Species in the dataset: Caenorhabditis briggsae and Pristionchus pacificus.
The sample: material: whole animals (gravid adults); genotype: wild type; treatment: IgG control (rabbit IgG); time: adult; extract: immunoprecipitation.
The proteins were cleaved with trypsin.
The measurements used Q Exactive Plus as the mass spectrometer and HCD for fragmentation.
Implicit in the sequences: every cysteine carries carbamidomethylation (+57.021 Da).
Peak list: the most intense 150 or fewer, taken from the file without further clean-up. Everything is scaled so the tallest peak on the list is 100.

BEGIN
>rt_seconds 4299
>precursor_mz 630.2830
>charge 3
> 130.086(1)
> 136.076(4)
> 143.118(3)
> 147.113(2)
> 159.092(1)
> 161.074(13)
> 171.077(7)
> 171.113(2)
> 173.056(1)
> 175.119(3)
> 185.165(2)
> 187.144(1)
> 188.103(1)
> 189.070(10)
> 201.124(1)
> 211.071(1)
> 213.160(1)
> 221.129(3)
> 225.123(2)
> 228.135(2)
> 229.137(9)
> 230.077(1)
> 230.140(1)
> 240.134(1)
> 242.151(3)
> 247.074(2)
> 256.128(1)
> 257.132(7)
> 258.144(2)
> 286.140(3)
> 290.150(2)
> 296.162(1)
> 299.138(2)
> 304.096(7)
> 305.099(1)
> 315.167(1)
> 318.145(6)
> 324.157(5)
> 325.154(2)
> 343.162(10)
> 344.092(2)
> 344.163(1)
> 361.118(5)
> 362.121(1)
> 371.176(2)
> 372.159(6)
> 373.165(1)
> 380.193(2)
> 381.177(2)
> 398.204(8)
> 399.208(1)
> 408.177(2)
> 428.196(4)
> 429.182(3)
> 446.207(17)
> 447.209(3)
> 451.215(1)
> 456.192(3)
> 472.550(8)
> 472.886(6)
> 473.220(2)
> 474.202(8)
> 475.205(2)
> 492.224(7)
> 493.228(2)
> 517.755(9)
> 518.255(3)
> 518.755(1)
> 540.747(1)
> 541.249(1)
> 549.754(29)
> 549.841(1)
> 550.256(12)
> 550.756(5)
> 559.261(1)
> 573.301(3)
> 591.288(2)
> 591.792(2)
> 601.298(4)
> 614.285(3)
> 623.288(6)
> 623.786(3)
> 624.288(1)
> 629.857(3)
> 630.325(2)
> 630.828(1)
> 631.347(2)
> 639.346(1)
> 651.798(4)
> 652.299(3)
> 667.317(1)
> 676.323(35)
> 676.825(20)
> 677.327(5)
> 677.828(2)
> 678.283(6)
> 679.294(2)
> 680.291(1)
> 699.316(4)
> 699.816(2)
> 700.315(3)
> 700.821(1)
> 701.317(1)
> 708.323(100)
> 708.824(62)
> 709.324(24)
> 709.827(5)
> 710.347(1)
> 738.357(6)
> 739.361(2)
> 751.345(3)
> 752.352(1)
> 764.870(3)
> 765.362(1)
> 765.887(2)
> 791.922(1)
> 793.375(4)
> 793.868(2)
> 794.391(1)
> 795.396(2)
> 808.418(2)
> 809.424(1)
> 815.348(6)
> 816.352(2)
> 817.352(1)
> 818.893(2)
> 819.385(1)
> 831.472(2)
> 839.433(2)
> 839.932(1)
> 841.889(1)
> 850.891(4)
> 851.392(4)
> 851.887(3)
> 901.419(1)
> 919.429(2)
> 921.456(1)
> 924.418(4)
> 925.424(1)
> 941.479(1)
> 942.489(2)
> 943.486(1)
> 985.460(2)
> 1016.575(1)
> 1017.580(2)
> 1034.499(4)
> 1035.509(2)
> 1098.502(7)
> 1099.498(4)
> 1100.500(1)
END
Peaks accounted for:
* 708.323 = y13(2+)
* 708.824 = y13(2+) 13C
* 676.323 = y13-CH4SO(2+)
* 549.754 = y10(2+)
* 709.324 = y13(2+) 13C2
* 676.825 = y13-CH4SO(2+) 13C
* 446.207 = a5
* 161.074 = a2
* 550.256 = y10(2+) 13C
* 189.070 = b2
* 517.755 = y10-CH4SO(2+)
* 474.202 = b5
* 171.077 = P(+15.99)G internal
* 1098.502 = y10
* 304.096 = b3
* 492.224 = y4
* 318.145 = P(+15.99)GF internal
* 678.283 = y6
* 815.348 = y7
* 623.288 = y11(2+)
* 677.327 = y13-CH4SO(2+) 13C2
* 550.756 = y10(2+) 13C2
* 361.118 = b4
* 709.827 = y13(2+) 13C3
* 850.891 = y16(2+)
* 651.798 = y12(2+)
* 851.392 = y16(2+) 13C
* 1034.499 = y10-CH4SO
* 699.316 = b14(2+)
* 601.298 = P(+15.99)GFP(+15.99)GL internal
* 793.375 = y15(2+)
* 1099.498 = y10 13C
* 447.209 = a5 13C
* 518.255 = y10-CH4SO(2+) 13C
* 614.285 = y11-H2O(2+)
* 623.786 = y11(2+) 13C
* 286.140 = DGL internal
* 175.119 = y1
* 456.192 = b5-H2O
* 652.299 = y12(2+) 13C
* 751.345 = y7-CH4SO
* 143.118 = GL-CO internal
* 700.315 = b14(2+) 13C2
* 764.870 = y14(2+)
* 851.887 = y16(2+) 13C2
* 171.113 = GL internal
* 699.816 = b14(2+) 13C
* 816.352 = y7 13C
* 1035.509 = y10-CH4SO 13C
* 408.177 = y7(2+)
* 985.460 = y9
* 493.228 = y4 13C
* 591.288 = y11-CH4SO(2+)
* 818.893 = y16-CH4SO(2+)
* 475.205 = b5 13C
* 591.792 = y11-CH4SO(2+) 13C
* 677.828 = y13-CH4SO(2+) 13C3
* 247.074 = MD internal
* 700.821 = b14(2+) 13C3
* 173.056 = DG internal
* 1100.500 = y10 13C2
* 540.747 = y10-H2O(2+)
* 518.755 = y10-CH4SO(2+) 13C2
* 752.352 = y7-CH4SO 13C
* 817.352 = y7 13C2
* 624.288 = y11(2+) 13C2
* 841.889 = y16-H2O(2+)
* 541.249 = y10-H2O(2+) 13C
* 305.099 = b3 13C
* 921.456 = y9-CH4SO
* 362.121 = b4 13C
Top hit: GMDGLP(+15.99)GFP(+15.99)GLHGEP(+15.99)GM(+15.99)R (likely)
Neutral mass: 1887.827 Da